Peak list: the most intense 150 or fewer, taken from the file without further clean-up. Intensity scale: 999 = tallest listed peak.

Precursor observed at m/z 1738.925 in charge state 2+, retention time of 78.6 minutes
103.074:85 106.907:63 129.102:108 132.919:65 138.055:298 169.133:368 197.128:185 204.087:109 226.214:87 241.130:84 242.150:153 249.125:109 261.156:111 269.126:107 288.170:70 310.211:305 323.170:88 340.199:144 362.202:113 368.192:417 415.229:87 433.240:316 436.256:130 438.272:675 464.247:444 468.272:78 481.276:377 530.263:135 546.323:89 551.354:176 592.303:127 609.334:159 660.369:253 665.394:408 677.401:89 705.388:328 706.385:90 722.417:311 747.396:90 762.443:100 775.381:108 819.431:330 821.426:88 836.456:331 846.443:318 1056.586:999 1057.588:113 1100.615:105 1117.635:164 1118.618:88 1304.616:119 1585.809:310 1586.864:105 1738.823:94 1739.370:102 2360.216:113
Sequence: GNPVLQLNPALPGVFGGPYPFGIDPIWNIATNK (90%)
Elemental formula: C165H246N40O43 | Monoisotopic mass: 3475.8292 Da | Protein: V-type proton ATPase 116 kDa subunit a 1 (ATP6V0A1, Q93050) | Position in protein: 496-528 | Organism: Homo sapiens | Neutral mass: 3475.835 Da
What each peak is:
| m/z | ion |
|---|---|
| 1056.586 | y9 |
| 438.272 | int PVLQ |
| 464.247 | b5-NH3 |
| 368.192 | b4 |
| 665.394 | int PVLQLN |
| 481.276 | b5 |
| 169.133 | int PV-CO |
| 836.456 | b8 |
| 819.431 | b8-NH3 |
| 705.388 | b7-NH3 |
| 846.443 | y7 |
| 433.240 | y4 |
| 722.417 | b7 |
| 1585.809 | y14 |
| 310.211 | int PVL |
| 660.369 | y6 |
| 197.128 | int PV |
| 551.354 | int PVLQL |
| 1117.635 | b11 |
| 609.334 | b6 |
| 242.150 | int LQ |
| 340.199 | a4 |
| 530.263 | int PFGID |
| 436.256 | int PALPG |
| 592.303 | b6-NH3 |
| 1057.588 | y9 iso1 |
| 2360.216 | y22 |
| 362.202 | y3 |
| 261.156 | y2 |
| 129.102 | y1-H2O |
| 269.126 | b3 |
| 1100.615 | b11-NH3 |
| 706.385 | b7-NH3 iso1 |
| 546.323 | y5 |
| 415.229 | y4-H2O |
| 241.130 | a3 |

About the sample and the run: Material from Homo sapiens was analysed. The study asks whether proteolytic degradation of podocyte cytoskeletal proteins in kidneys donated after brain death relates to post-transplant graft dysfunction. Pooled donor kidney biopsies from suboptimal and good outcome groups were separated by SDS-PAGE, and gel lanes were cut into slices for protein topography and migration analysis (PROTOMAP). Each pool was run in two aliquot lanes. Conditions of this sample: run type: fraction series; material: kidney cortex biopsy, pooled; fraction: gel slice 08. Enzyme: trypsin. MS instrument: Q Exactive HF.